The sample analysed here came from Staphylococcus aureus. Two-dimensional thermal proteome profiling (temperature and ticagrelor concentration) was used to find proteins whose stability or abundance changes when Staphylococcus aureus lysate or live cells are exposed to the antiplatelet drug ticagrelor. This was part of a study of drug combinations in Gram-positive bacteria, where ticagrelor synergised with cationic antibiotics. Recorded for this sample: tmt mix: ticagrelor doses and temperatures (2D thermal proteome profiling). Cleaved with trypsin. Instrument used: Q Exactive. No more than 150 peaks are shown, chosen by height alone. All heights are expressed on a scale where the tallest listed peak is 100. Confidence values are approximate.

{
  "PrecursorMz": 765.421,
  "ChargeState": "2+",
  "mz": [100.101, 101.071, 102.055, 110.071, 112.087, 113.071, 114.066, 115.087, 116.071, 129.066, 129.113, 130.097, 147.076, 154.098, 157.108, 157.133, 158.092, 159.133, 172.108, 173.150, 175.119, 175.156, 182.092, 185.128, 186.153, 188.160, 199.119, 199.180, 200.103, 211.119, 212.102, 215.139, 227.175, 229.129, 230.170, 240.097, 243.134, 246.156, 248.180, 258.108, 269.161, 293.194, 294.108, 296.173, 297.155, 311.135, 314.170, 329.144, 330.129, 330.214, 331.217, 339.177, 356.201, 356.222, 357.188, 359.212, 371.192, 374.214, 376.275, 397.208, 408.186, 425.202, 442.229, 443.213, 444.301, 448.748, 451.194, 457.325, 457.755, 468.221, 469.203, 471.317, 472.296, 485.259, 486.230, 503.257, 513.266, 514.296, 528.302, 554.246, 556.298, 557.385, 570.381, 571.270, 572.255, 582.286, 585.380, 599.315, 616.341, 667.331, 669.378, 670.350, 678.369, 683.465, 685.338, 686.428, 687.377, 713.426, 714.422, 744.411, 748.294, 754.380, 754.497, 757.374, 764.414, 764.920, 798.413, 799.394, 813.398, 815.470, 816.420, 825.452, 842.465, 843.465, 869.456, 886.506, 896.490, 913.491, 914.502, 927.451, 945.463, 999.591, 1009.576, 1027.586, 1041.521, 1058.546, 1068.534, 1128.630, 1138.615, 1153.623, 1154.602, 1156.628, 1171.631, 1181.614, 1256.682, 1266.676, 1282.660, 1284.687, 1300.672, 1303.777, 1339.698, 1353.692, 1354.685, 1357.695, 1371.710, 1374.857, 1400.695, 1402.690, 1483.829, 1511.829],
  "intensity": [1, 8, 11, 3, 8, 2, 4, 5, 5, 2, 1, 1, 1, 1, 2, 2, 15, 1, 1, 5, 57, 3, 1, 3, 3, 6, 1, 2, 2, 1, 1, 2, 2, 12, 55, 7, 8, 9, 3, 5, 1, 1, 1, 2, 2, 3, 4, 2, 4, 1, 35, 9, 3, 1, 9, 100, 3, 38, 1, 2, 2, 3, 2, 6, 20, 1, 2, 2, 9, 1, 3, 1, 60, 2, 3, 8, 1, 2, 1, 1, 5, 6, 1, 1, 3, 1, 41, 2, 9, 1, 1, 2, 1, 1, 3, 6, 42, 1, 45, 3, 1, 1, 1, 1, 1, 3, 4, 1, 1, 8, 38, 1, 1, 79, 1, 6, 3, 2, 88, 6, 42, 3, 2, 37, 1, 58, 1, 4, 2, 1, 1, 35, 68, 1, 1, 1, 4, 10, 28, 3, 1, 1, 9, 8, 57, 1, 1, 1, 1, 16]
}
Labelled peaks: 101.071 is Imm-Q; 102.055 is Imm-E; 112.087 is Imm-R-NH3; 129.113 is Imm-R; 157.108 is y1-H2O; 157.133 is int(AL-CO); 158.092 is y1-NH3; 172.108 is int(QA-CO); 175.119 is y1; 185.128 is int(AL); 199.180 is int(II-CO); 200.103 is int(QA); 215.139 is int(IE-CO); 227.175 is int(II); 229.129 is y2-NH3; 230.170 is intact tag; 240.097 is int(EQ-H2O); 243.134 is int(IE); 246.156 is y2; 258.108 is int(EQ); 311.135 is int(EQA-H2O); 314.170 is int(EAL); 329.144 is int(EQA); 330.129 is int(EEA); 331.217 is a1; 356.201 is y3-H2O; 357.188 is y3-NH3; 359.212 is b1; 371.192 is int(LEQ); 374.214 is y3; 442.229 is int(ALEQ); 443.213 is int(IEEA); 444.301 is a2; 472.296 is b2; 485.259 is int(IIEE); 486.230 is y4-NH3; 503.257 is y4; 557.385 is a3; 585.380 is b3; 599.315 is y5-NH3; 616.341 is y5; 670.350 is y6-NH3; 686.428 is a4; 687.377 is y6; 714.422 is b4; 798.413 is y7-H2O; 799.394 is y7-NH3; 815.470 is a5; 816.420 is y7; 825.452 is b5-H2O; 843.465 is b5; 886.506 is a6; 896.490 is b6-H2O; 914.502 is b6; 927.451 is y8-H2O; 945.463 is y8; 999.591 is a7; 1009.576 is b7-H2O; 1027.586 is b7; 1041.521 is y9-NH3; 1058.546 is y9; 1128.630 is a8; 1138.615 is b8-H2O; 1153.623 is y10-H2O; 1154.602 is y10-NH3; 1156.628 is b8; 1171.631 is y10; 1266.676 is b9-H2O; 1284.687 is b9
Peptide candidates:
1. (+229.16)-EIIEEALEQAR (0.99)
Mods: a TMT 6/10/11-plex tag on the N-terminus
Matched intensity: 81%
Cleavages seen: 10 of 10
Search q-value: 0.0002
Protein: Polyribonucleotide nucleotidyltransferase (pnp, Q99UJ8)
Position in protein: 521-531
Organism: Staphylococcus aureus